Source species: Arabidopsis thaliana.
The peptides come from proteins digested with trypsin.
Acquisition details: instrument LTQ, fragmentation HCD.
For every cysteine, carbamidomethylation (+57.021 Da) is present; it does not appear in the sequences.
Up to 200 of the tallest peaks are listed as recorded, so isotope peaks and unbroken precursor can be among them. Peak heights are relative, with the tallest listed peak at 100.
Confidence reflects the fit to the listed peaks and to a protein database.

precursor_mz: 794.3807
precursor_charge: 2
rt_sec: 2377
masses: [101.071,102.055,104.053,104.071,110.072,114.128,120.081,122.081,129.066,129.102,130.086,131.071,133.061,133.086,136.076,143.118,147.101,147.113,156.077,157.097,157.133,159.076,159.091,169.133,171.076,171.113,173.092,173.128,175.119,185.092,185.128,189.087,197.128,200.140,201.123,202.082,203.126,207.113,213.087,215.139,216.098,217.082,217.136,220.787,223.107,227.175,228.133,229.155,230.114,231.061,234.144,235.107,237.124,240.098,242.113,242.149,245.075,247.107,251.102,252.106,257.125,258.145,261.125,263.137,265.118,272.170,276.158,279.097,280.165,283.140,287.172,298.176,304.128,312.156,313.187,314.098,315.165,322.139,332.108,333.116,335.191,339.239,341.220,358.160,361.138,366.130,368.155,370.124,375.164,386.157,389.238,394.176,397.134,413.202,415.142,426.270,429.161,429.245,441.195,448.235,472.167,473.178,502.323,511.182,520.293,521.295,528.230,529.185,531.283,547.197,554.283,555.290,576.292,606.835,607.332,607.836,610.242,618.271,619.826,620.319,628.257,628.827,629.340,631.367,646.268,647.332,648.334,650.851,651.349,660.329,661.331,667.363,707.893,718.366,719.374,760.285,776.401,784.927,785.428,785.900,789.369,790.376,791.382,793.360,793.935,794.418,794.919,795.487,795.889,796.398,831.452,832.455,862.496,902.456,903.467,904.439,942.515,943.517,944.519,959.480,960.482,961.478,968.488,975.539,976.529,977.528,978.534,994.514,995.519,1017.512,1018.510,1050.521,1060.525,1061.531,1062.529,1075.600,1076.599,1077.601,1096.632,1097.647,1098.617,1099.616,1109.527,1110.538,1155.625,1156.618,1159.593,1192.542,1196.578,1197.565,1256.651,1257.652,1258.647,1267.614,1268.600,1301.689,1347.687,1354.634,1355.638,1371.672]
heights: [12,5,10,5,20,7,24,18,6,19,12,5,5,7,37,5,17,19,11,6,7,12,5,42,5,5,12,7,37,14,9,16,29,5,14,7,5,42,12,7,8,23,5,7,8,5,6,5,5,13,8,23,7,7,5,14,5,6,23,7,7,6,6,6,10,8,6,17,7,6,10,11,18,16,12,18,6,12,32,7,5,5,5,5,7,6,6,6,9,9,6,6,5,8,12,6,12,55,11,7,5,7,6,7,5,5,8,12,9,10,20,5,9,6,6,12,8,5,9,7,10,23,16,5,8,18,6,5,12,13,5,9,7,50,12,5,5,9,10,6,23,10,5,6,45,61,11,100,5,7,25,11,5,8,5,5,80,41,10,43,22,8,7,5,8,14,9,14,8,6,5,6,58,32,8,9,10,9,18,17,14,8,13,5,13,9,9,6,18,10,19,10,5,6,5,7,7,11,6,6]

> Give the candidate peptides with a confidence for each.
SEDPVTGIEENLER 0.99

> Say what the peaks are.
102.055: imm E, 175.119: y1, 189.087: a2, 217.082: b2, 258.145: int. VTG, 280.165: int. PVT-H2O, 298.176: int. PVT, 312.156: int. DPV, 314.098: b3-H2O, 332.108: b3, 413.202: int. DPVT, 429.161: b4, 441.195: int. EDPV, 528.230: b5, 531.283: y4, 619.826: y11-H2O^2, 620.319: y11-NH3^2, 628.827: y11^2, 660.329: y5, 661.331: y5 isotope, 789.369: y6, 790.376: y6 isotope, 791.382: y6 2nd isotope, 902.456: y7, 903.467: y7 isotope, 959.480: y8, 960.482: y8 isotope, 961.478: y8 2nd isotope, 1060.525: y9, 1061.531: y9 isotope, 1062.529: y9 2nd isotope, 1159.593: y10, 1256.651: y11, 1257.652: y11 isotope, 1258.647: y11 2nd isotope, 1371.672: y12

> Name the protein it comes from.
Tetratricopeptide repeat (TPR)-like superfamily protein (AN1_LOCUS497, A0A654E862), residues 20 to 33 (shared; other genes: 2).

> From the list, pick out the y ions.
y1, y4, y5, y6, y7, y8, y9, y10, y11 and y12.

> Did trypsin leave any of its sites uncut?
It has none.

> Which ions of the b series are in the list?
b2, b3, b4 and b5.